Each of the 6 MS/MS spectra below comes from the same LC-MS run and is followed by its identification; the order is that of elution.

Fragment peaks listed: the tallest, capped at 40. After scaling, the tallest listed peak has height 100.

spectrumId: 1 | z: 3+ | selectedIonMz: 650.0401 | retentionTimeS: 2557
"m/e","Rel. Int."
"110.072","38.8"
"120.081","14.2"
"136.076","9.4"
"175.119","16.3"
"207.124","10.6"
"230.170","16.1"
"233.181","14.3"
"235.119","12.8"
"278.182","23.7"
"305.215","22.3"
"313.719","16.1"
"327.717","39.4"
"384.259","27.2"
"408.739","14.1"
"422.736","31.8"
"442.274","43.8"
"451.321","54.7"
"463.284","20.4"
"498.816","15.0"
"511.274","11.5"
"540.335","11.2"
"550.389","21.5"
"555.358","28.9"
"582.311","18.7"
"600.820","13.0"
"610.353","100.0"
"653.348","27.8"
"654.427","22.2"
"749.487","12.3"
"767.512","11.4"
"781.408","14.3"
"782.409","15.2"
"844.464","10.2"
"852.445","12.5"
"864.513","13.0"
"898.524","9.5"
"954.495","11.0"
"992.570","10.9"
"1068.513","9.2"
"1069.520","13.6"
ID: [+304.2071]-HLVLLDTAQAAAAGHR
Est. probability: 99%
Mods: a TMTpro tag on the N-terminus
Formula: C79[13C]7H143N25[15N]2O24
Precursor error: +0.5 ppm
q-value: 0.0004
Species: Homo sapiens
Measured neutral mass: 1947.098 Da
Marked peaks: 175.119 -> y1 +R; 511.274 -> y5; 582.311 -> y6 +A; 653.348 -> y7 +A; 781.408 -> y8 +Q; 852.445 -> y9 +A; 1068.513 -> y11 +DT; 442.274 -> b1 +[+304.2071]-H; 555.358 -> b2 +L; 278.182 -> b2^2; 654.427 -> b3 +V; 327.717 -> b3^2; 767.512 -> b4 +L; 384.259 -> b4^2; 110.072 -> imm(H); 305.215 -> whole tag

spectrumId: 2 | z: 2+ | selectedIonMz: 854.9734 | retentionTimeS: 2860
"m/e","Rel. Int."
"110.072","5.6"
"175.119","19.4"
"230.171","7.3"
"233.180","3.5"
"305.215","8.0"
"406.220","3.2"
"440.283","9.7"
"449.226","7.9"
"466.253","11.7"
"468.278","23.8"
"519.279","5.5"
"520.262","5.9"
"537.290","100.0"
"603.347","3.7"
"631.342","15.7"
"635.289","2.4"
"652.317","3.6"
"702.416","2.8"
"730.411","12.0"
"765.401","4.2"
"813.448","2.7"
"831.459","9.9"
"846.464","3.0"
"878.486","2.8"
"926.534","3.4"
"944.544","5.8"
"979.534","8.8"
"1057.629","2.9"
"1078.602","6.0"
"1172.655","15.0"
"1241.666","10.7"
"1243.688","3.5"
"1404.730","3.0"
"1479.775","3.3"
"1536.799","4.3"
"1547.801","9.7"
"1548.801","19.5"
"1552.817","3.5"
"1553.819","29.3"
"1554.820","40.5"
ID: [+304.2071]-YYVTIIDAPGHR
Est. probability: 99%
Mods: a TMTpro tag on the N-terminus
Formula: C73[13C]7H122N18[15N]2O21
Precursor error: +3.1 ppm
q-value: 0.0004
Measured neutral mass: 1707.932 Da
Marked peaks: 175.119 -> y1 +R; 466.253 -> y4 +PGH; 537.290 -> y5 +A; 652.317 -> y6 +D; 765.401 -> y7 +I; 878.486 -> y8 +I; 979.534 -> y9 +T; 1078.602 -> y10 +V; 1241.666 -> y11 +Y; 468.278 -> b1 +[+304.2071]-Y; 631.342 -> b2 +Y; 730.411 -> b3 +V; 831.459 -> b4 +T; 944.544 -> b5 +I; 1057.629 -> b6 +I; 1172.655 -> b7 +D; 1243.688 -> b8 +A; 449.226 -> y4-NH3; 520.262 -> y5-NH3; 635.289 -> y6-NH3; 813.448 -> b4-H2O; 926.534 -> b5-H2O; 440.283 -> a1; 603.347 -> a2; 702.416 -> a3; 846.464 -> prec-NH3^2; 110.072 -> imm(H); 305.215 -> whole tag

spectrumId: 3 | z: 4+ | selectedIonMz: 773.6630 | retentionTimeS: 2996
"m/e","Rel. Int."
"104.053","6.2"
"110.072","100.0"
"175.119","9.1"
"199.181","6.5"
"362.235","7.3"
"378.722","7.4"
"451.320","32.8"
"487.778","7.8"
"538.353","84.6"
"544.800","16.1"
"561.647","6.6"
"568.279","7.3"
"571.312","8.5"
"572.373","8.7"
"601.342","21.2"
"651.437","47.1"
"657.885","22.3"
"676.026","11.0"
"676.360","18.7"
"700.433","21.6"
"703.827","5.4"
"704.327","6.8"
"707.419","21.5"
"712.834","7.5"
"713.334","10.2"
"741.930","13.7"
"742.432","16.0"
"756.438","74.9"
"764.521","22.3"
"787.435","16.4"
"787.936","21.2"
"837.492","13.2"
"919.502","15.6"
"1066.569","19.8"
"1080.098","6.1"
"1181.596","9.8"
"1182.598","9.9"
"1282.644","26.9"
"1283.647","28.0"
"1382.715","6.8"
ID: [+304.2071]-GPLQHHNLLVC[+57.0215]HVTDFYPGSIQVR
Est. probability: 99%
Mods: a TMTpro tag on the N-terminus and carbamidomethylation on C11
Formula: C133[13C]7H216N38[15N]2O37S
Precursor error: +2.7 ppm
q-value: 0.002
Species: Homo sapiens
Measured neutral mass: 3090.623 Da
Marked peaks: 175.119 -> y1 +R; 756.438 -> y7; 378.722 -> y7^2; 919.502 -> y8 +Y; 1066.569 -> y9 +F; 1181.596 -> y10 +D; 1282.644 -> y11 +T; 362.235 -> b1 +[+304.2071]-G; 572.373 -> b3 +PL; 700.433 -> b4 +Q; 837.492 -> b5 +H; 487.778 -> b6^2 +H; 544.800 -> b7^2 +N; 601.342 -> b8^2 +L; 657.885 -> b9^2 +L; 707.419 -> b10^2 +V; 787.435 -> b11^2 +C[+57.0215]; 676.026 -> b15^3; 110.072 -> imm(H); 676.360 -> b15^3 M+1; 787.936 -> b11^2 M+1; 1182.598 -> y10 M+1; 1283.647 -> y11 M+1

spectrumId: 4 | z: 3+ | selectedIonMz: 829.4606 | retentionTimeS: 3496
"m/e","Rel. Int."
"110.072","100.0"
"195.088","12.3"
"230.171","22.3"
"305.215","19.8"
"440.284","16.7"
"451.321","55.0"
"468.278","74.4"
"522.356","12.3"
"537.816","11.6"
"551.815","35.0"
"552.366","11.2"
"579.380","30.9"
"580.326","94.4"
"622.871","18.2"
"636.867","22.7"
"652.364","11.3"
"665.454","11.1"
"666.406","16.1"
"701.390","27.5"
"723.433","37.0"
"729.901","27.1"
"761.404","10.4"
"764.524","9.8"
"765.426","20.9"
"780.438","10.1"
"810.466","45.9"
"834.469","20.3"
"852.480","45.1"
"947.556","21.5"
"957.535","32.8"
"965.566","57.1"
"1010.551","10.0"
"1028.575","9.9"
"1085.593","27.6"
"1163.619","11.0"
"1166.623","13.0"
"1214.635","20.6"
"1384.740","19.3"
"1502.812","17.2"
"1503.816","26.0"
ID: [+304.2071]-YPSLSLHGIEGAFSGSGAK[+304.2071]
Est. probability: 99%
Mods: a TMTpro tag on the N-terminus and a TMTpro tag on K19
Formula: C100[13C]14H178N24[15N]4O33
Precursor error: +5.5 ppm
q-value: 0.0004
Species: Homo sapiens
Measured neutral mass: 2485.360 Da
Marked peaks: 451.321 -> y1 +K[+304.2071]; 522.356 -> y2 +A; 579.380 -> y3 +G; 666.406 -> y4 +S; 723.433 -> y5 +G; 810.466 -> y6 +S; 957.535 -> y7 +F; 1028.575 -> y8 +A; 1085.593 -> y9 +G; 1214.635 -> y10 +E; 1384.740 -> y12 +GI; 761.404 -> y13^2 +H; 468.278 -> b1 +[+304.2071]-Y; 652.364 -> b3 +PS; 852.480 -> b5 +LS; 965.566 -> b6 +L; 551.815 -> b7^2 +H; 580.326 -> b8^2 +G; 636.867 -> b9^2 +I; 701.390 -> b10^2 +E; 729.901 -> b11^2 +G; 765.426 -> b12^2 +A; 1010.551 -> y8-H2O; 834.469 -> b5-H2O; 947.556 -> b6-H2O; 440.284 -> a1; 195.088 -> int(HG); 110.072 -> imm(H); 305.215 -> whole tag

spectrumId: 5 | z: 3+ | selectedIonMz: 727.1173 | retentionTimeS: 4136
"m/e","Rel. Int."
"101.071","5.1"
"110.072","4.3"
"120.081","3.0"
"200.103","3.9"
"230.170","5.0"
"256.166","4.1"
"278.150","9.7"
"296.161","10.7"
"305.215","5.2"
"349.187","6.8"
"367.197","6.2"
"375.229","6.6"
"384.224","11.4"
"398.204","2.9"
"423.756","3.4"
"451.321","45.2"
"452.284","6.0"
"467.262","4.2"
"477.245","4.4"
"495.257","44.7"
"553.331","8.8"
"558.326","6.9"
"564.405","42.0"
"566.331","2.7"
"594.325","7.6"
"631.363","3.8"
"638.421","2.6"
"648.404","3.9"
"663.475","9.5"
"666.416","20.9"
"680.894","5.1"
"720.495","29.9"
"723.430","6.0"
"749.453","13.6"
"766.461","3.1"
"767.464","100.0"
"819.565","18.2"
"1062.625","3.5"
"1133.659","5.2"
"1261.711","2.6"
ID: [+304.2071]-FTITPPTAQVVGVLK[+304.2071]
Est. probability: 99%
Mods: a TMTpro tag on the N-terminus and a TMTpro tag on K15
Formula: C90[13C]14H173N19[15N]4O26
Precursor error: +1.3 ppm
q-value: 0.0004
Species: Homo sapiens
Measured neutral mass: 2178.330 Da
Marked peaks: 451.321 -> y1 +K[+304.2071]; 564.405 -> y2 +L; 663.475 -> y3 +V; 720.495 -> y4 +G; 819.565 -> y5 +V; 452.284 -> b1 +[+304.2071]-F; 553.331 -> b2 +T; 666.416 -> b3 +I; 767.464 -> b4 +T; 1062.625 -> b7 +PPT; 1133.659 -> b8 +A; 1261.711 -> b9 +Q; 648.404 -> b3-H2O; 749.453 -> b4-H2O; 638.421 -> a3; 200.103 -> int(AQ); 256.166 -> int(VVG); 278.150 -> int(TPP-H2O); 296.161 -> int(TPP); 367.197 -> int(PPTA); 384.224 -> int(QVVG); 398.204 -> int(PTAQ); 495.257 -> int(PPTAQ); 594.325 -> int(PPTAQV); 101.071 -> imm(Q); 120.081 -> imm(F); 305.215 -> whole tag

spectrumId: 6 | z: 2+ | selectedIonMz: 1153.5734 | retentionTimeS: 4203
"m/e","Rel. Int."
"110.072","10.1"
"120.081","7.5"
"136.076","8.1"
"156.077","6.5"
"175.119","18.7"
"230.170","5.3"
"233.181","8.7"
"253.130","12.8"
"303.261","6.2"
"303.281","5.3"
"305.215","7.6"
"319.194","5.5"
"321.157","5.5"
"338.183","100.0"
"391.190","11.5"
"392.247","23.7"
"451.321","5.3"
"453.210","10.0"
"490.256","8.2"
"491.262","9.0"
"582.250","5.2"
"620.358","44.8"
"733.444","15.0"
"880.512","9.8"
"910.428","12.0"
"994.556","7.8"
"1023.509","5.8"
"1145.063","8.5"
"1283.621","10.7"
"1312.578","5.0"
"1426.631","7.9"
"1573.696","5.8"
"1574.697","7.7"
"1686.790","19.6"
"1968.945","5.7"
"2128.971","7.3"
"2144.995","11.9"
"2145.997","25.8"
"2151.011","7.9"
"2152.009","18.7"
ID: [+304.2071]-SLDLFNC[+57.0215]EITNLEDYR
Est. probability: 99%
Mods: a TMTpro tag on the N-terminus and carbamidomethylation on C7
Formula: C94[13C]7H157N23[15N]2O34S
Precursor error: +4.4 ppm
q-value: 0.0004
Species: Homo sapiens
Measured neutral mass: 2305.132 Da
Marked peaks: 175.119 -> y1 +R; 338.183 -> y2 +Y; 453.210 -> y3 +D; 582.250 -> y4 +E; 910.428 -> y7 +TNL; 1023.509 -> y8 +I; 1312.578 -> y10 +C[+57.0215]E; 1426.631 -> y11 +N; 1573.696 -> y12 +F; 1686.790 -> y13 +L; 392.247 -> b1 +[+304.2071]-S; 620.358 -> b3 +LD; 733.444 -> b4 +L; 880.512 -> b5 +F; 994.556 -> b6 +N; 1283.621 -> b8 +C[+57.0215]E; 1968.945 -> b14; 321.157 -> y2-NH3; 1145.063 -> prec-NH3^2; 120.081 -> imm(F); 136.076 -> imm(Y); 305.215 -> whole tag; 1574.697 -> y12 M+1

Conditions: The specimen is from Homo sapiens. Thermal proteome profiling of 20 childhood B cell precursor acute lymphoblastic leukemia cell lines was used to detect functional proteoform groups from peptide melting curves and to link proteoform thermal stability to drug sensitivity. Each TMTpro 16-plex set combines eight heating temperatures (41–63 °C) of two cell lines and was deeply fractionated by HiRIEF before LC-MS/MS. Peptides were produced with trypsin as the protease. Measured on Q Exactive HF (HCD).